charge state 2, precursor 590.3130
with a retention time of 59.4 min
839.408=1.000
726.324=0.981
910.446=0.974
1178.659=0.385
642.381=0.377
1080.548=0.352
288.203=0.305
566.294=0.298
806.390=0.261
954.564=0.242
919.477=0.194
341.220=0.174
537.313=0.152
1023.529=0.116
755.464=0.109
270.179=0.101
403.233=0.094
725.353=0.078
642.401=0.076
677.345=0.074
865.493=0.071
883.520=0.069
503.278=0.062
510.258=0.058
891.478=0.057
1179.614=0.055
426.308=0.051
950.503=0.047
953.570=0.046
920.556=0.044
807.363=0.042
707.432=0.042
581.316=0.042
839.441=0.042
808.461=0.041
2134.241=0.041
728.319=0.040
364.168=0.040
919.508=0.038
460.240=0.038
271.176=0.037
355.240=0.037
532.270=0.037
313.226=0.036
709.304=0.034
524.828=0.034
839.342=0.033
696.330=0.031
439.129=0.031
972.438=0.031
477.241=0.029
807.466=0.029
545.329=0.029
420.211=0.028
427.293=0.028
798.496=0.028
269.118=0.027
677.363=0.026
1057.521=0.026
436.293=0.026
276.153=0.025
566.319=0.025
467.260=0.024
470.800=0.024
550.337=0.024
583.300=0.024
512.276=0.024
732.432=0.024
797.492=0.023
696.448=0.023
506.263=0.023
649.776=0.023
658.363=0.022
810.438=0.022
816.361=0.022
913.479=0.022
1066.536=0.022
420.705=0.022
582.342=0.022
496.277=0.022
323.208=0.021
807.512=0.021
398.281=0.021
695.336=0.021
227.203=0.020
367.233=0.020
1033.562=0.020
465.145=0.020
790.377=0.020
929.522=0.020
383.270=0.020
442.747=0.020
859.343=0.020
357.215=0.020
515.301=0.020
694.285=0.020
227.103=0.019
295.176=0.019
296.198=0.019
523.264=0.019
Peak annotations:
- 270.179: b_3
- 271.176: y_2-NH3
- 288.203: y_2
- 313.226: a_4
- 323.208: b_4-H2O
- 341.220: b_4
- 403.233: y_3
- 420.211: y_6^2
- 436.293: b_5-H2O
- 439.129: int. C[Carbamidomethyl]YD
- 512.276: y_8^2
- 532.270: y_9-NH3^2
- 566.294: y_4
- 581.316: parent-H2O^2
- 709.304: y_5-NH3
- 726.324: y_5
- 839.408: y_6
- 910.446: y_7
- 1023.529: y_8
- 1080.548: y_9
- 1179.614: parent
Likeliest peptide: VGLAIC[Carbamidomethyl]YDLR (0.99)
Mods: carbamidomethylation on C6
Elemental formula: C52H86N14O15S
Theoretical neutral mass: 1178.6118 Da
Explained intensity: 54%
Bonds covered: 8 of 9
Precursor neutral mass: 1178.611 Da
Order taken from the database: L9-R10

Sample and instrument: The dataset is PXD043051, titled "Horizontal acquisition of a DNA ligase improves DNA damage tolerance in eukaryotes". Biological source: Adineta vaga. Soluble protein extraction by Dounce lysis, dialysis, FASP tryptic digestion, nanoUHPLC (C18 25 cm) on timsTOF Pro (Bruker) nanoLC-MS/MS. The sample: material: whole animal soluble protein extract. Proteolysis was carried out with trypsin. Instrument = timsTOF Pro.